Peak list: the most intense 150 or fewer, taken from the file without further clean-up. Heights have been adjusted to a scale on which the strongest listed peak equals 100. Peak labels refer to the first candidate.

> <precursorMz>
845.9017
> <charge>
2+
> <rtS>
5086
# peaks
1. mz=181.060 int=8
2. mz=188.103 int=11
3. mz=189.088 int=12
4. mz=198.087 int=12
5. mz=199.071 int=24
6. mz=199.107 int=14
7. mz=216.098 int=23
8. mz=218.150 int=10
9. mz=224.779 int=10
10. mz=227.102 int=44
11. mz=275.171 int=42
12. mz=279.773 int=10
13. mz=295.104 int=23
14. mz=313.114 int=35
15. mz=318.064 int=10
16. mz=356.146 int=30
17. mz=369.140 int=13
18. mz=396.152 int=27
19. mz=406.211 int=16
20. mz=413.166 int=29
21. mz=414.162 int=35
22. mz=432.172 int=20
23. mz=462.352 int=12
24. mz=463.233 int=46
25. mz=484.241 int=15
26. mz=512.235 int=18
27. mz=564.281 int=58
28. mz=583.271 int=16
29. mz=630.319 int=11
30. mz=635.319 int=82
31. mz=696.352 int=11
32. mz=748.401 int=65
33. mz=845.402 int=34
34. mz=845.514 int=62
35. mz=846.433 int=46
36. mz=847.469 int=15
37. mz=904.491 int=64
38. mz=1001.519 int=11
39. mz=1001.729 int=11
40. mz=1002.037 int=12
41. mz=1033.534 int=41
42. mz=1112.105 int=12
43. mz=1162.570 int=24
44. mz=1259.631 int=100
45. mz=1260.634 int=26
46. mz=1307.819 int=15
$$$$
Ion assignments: 188.10 (internal-NT-CO) | 189.09 (a2) | 198.09 (internal-NT-H2O) | 199.07 (b2-H2O) | 199.11 (internal-TP) | 216.10 (internal-NT) | 218.15 (y2) | 227.10 (internal-PE) | 275.17 (y3) | 313.11 (b3-H2O) | 356.15 (internal-PEE) | 406.21 (y4) | 413.17 (internal-PEEG) | 414.16 (b4-H2O) | 432.17 (b4) | 463.23 (y5) | 512.24 (internal-PEEGV) | 564.28 (y6) | 630.32 (y13++) | 635.32 (y7) | 748.40 (y8) | 904.49 (y10) | 1033.53 (y11) | 1162.57 (y12) | 1259.63 (y13) | 1260.63 (y13 isotope)
Match: ESNTPEEGVIATGMGAK (prob. 0.99)
Elemental formula: C69H115N19O28S; Precursor mass error: +0.5 ppm; Share of listed intensity explained: 71%; Bonds covered: 11 of 16; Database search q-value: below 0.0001; Taxon: Chlorobaculum tepidum; Neutral mass: 1689.789 Da; Order not shown by the fragments: E1-T4, G8-V9, A16-K17

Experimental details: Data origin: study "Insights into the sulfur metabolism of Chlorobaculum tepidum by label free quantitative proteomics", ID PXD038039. In terms of species, the sample is from Chlorobaculum tepidum TLS. Experimental condition: material: whole cell lysate; time: 40 hours post incubation. Enzymatic digestion was performed using trypsin. The fragmentation method was HCD.